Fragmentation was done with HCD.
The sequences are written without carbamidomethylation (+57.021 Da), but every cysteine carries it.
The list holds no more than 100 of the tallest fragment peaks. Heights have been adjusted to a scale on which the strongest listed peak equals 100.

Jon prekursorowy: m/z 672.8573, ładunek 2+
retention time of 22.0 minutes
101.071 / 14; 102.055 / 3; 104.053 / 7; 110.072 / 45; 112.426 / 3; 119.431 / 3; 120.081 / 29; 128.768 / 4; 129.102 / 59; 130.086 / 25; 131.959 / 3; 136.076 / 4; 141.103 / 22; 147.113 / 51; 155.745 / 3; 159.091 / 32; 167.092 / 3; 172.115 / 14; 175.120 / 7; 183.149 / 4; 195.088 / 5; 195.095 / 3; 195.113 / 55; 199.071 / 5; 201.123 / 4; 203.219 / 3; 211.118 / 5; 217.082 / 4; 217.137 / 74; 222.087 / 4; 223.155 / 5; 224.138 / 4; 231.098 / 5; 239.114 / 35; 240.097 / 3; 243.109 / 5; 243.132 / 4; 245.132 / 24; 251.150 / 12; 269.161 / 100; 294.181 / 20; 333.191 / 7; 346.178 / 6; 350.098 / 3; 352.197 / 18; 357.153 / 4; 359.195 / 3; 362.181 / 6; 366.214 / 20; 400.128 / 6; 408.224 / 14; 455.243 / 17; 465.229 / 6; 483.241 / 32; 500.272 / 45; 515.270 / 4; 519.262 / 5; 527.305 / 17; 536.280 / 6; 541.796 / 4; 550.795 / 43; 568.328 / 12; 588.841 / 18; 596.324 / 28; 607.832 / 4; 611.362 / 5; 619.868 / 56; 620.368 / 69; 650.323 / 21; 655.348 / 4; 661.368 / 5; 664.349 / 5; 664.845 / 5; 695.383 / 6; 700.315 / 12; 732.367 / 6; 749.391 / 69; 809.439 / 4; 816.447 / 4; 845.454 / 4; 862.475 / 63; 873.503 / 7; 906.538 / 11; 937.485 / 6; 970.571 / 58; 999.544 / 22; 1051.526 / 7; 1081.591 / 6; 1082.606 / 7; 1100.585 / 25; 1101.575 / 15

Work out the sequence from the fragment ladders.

The precursor appears at m/z 672.8573 with charge 2+; its neutral mass is 1343.700 Da.

The y ions, taken from the C-terminus, build up from water plus a proton (19.018):
y1 147.113: +128.095 = K
y2 294.181: +147.068 = F
y3 408.224: +114.043 = N
y4 536.280: +128.056 = Q
y5 650.323: +114.043 = N
y6 749.391: +99.068 = V
y7 862.475: +113.084 = L/I
y8 999.544: +137.069 = H
y9 1100.585: +101.041 = T
Delta (MH+ - last y): 244.12 = a gap that could be F + P, or L/I + M

b-ion series, N-terminus onward, starting at 1.007 (a proton):
b2 245.132: +244.125 = a gap that could be F + P, or L/I + M
b3 346.178: +101.046 = T
b4 483.241: +137.063 = H
b5 596.324: +113.083 = L/I
b6 695.383: +99.059 = V
b7 809.439: +114.056 = N
b8 937.485: +128.046 = Q
b9 1051.526: +114.041 = N
Subtract the last b ion from the whole peptide (MH+, less water): 275.17 = a gap that could be F + K

That gives <244.125>THLVNQNFK; these steps do not settle the rest. Each L may be isoleucine.

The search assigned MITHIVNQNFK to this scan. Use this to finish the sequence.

- MI: calculated 244.125, observed 244.125
Whole peptide: calculated 1343.702 Da, measured 1343.700.

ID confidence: secure
Interpreted peaks: {"y(1) +K": 147.113, "y(2) +F": 294.181, "y(3) +N": 408.224, "y(4) +Q": 536.280, "y(5) +N": 650.323, "y(6) +V": 749.391, "y(7) +I": 862.475, "y(8) +H": 999.544, "y(8)++": 500.272, "y(9) +T": 1100.585, "y(9)++": 550.795, "b(2) +MI": 245.132, "b(3) +T": 346.178, "b(4) +H": 483.241, "b(5) +I": 596.324, "b(6) +V": 695.383, "b(7) +N": 809.439, "b(8) +Q": 937.485, "b(9) +N": 1051.526, "y(1)-H2O": 129.102, "y(1)-NH3": 130.086, "y(4)-NH3": 519.262, "y(6)-NH3": 732.367, "y(7)-NH3": 845.454, "y(9)-H2O++": 541.796, "b(4)-H2O": 465.229, "a(2)": 217.137, "a(4)": 455.243, "a(5)": 568.328, "p-NH3++": 664.349, "int(TH-CO)": 211.118, "int(HI-CO)": 223.155, "int(TH)": 239.114, "int(NQ)": 243.109, "int(HI)": 251.150, "int(ITH)": 352.197, "int(NQN)": 357.153, "immonium Q": 101.071, "immonium M": 104.053, "immonium H": 110.072, "immonium F": 120.081, "p-NH3++ isotope": 664.845}